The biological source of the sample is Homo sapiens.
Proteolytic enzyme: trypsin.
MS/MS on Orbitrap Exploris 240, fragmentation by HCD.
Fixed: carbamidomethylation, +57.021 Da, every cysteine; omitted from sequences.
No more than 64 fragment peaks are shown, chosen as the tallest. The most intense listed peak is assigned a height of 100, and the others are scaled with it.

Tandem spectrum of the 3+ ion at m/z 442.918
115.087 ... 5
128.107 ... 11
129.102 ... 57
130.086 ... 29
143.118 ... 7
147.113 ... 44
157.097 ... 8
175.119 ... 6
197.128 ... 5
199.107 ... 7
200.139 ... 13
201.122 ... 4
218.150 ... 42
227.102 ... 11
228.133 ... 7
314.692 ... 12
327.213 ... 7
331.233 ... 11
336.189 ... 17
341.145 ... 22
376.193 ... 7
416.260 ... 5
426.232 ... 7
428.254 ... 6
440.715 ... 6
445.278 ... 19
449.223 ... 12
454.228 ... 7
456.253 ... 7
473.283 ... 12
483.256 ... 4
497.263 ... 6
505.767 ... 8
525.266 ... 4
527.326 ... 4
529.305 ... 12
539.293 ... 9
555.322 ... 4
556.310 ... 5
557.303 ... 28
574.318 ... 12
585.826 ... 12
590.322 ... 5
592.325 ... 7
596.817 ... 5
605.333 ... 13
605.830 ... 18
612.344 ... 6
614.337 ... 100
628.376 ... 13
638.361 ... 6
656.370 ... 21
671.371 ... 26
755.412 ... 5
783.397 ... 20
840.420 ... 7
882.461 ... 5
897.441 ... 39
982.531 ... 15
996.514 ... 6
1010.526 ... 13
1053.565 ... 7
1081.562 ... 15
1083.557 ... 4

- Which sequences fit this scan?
  1. VGIRETPENLAK (confidence 0.99)

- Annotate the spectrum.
  a2	129.102
y1-NH3	130.086
y1	147.113
b2	157.097
int. TP	199.107
y2-H2O	200.139
y2-NH3	201.122
y2	218.150
int. PE	227.102
int. NL	228.133
int. GIR	327.213
y3	331.233
y6++	336.189
int. PEN	341.145
y4-NH3	428.254
y4	445.278
int. PENL	454.228
int. GIRE	456.253
int. PENLA	525.266
a5	527.326
b5	555.322
y5-H2O	556.310
y5	574.318
y10++	585.826
y11-H2O++	605.333
y11-NH3++	605.830
y11++	614.337
a6	628.376
b6-H2O	638.361
b6	656.370
y6	671.371
b8	882.461
b9	996.514

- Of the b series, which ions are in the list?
  b2, b5, b6, b8 and b9.

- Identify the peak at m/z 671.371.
  The m/z 671.371 peak is y6, meaning the last 6 residues (PENLAK), charge 1+.

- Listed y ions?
  y1, y2, y3, y4, y5, y6, y10 and y11.

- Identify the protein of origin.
  Phenylalanine--tRNA ligase beta subunit (FARSB, Q9NSD9), residues 318 to 329.